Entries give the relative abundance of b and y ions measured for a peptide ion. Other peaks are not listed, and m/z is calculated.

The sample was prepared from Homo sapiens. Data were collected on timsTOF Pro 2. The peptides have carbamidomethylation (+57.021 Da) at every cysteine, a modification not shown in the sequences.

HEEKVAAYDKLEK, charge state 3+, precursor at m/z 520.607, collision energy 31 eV
262.627 49 b4++
267.109 48 b2
276.155 20 y2
312.161 46 b5++
347.680 69 b6++
389.239 49 y3
396.151 31 b3
398.216 82 y6++
433.735 46 y7++
464.730 10 b8++
469.253 18 y8++
517.334 82 y4
522.243 18 b9++
524.246 73 b4
586.291 15 b10++
623.315 89 b5
632.361 49 y5
642.833 100 b11++
694.352 55 b6
765.389 8 b7
795.425 44 y6
866.462 41 y7
928.452 25 b8
937.499 63 y8
1036.567 17 y9
1043.479 8 b9

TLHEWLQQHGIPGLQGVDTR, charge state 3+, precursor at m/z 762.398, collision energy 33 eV
276.167 23 y2
352.198 26 b3
471.754 69 y9++
481.241 71 b4
490.262 22 y4
518.764 11 b8++
528.296 34 y10++
547.283 5 y5
587.294 20 b9++
615.804 100 b10++
625.336 25 y12++
667.320 46 b5
672.346 63 b11++
675.342 26 y6
689.365 15 y13++
720.873 11 b12++
749.383 22 b13++
753.395 23 y14++
780.404 16 b6
788.426 5 y7
809.937 6 y15++
845.448 5 y8
902.976 23 y16++
908.462 13 b7
942.500 53 y9
967.498 30 y17++
1005.513 11 b18++
1036.027 28 y18++
1036.521 17 b8
1055.584 22 y10
1056.037 26 b19++
1112.606 20 y11
1343.686 15 b11

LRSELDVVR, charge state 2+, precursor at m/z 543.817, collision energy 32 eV
373.256 9 y3
486.267 50 b4
488.283 17 y4
601.367 20 y5
714.378 100 b6
730.409 45 y6
813.446 28 b7
817.441 21 y7
912.515 50 b8

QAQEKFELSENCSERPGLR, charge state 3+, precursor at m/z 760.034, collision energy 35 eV
442.277 58 y4
544.767 62 y9++
609.288 87 y10++
652.804 100 y11++
709.346 80 y12++
773.868 55 y13++
847.402 28 y14++
911.449 14 y15++
974.494 38 b8
975.971 14 y16++
1040.000 73 y17++
1075.518 12 y18++
1217.569 14 y10

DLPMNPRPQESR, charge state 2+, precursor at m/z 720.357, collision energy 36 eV
262.151 92 y2
326.171 90 b3
391.194 58 y3
519.252 100 y4
616.305 28 y5
824.408 48 b7
1178.562 46 b10

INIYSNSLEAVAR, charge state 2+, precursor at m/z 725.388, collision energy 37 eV
228.134 74 b2
246.156 100 y2
341.218 95 b3
345.224 69 y3
416.262 88 y4
504.282 91 b4
545.304 78 y5
591.314 71 b5
658.388 17 y6
745.420 74 y7
859.463 48 y8
946.495 38 y9
1034.515 41 b9
1109.559 98 y10
1222.643 45 y11
1336.686 24 y12

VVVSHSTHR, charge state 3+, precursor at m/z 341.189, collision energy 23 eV
312.178 51 y2
319.162 76 y5++
362.678 90 y6++
412.212 58 y7++
413.226 22 y3
500.258 86 y4
637.316 71 y5
724.349 100 y6
823.417 41 y7

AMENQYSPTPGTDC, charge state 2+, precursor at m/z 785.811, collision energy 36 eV
294.075 21 y2
332.127 12 b3
395.123 3 y3
446.170 3 b4
452.145 8 y4
549.197 100 y5
574.229 11 b5
650.245 12 y6
737.292 19 b6
747.298 32 y7
824.324 5 b7
834.330 22 y8
997.393 4 y9
1022.425 10 b9
1239.495 6 y11
1277.547 2 b12

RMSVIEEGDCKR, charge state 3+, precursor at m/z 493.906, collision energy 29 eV
232.126 18 y3++
288.149 14 b2
303.214 13 y2
318.150 35 y5++
375.181 57 b3
382.671 7 y6++
463.245 60 y3
474.249 100 b4
509.237 12 b9++
578.271 35 y4
587.333 43 b5
635.293 56 y5
716.376 18 b6
764.336 21 y6
893.378 14 y7
1006.462 7 y8

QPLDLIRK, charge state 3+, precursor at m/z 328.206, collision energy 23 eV
303.214 93 y2
339.203 19 b3
416.298 18 y3
454.230 72 b4
529.382 96 y4
644.409 100 y5